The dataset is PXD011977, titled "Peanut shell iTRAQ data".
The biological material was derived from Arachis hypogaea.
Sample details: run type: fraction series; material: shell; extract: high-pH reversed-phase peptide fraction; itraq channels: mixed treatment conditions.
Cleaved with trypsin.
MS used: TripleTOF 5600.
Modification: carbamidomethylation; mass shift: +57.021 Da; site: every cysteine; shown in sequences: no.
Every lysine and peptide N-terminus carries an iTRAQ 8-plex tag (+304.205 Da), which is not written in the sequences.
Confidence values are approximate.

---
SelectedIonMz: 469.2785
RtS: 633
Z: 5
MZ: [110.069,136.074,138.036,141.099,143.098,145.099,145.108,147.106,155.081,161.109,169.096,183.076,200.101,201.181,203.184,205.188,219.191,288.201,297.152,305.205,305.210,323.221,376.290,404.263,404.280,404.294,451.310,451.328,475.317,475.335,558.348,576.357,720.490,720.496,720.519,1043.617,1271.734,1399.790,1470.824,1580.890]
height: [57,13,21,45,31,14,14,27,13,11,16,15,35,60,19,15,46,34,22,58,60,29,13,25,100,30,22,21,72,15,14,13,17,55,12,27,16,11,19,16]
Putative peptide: VATPAQAQEVHADLRK - very high, 99%
Modified residues: only the fixed ones; Elemental formula: C88[13C]14H172N30[15N]2O30; Calculated monoisotopic mass: 2341.3328 Da; Precursor mass error: +10.0 ppm; Intensity explained: 45%; Bond coverage: 9 of 15; Stretches of unproven order: P4-Q6, E9-V10, H11-D13, L14-R15
Ion assignments: 110.069 [immonium H] | 297.152 [int(PAQ)] | 305.210 [tag ion] | 376.290 [a1] | 404.280 [b1] | 451.310 [y1] | 475.317 [b2] | 558.348 [b3-H2O] | 576.357 [b3] | 720.496 [y3] | 1043.617 [y6] | 1271.734 [y8] | 1399.790 [y9] | 1470.824 [y10] | 1580.890 [y11-H2O]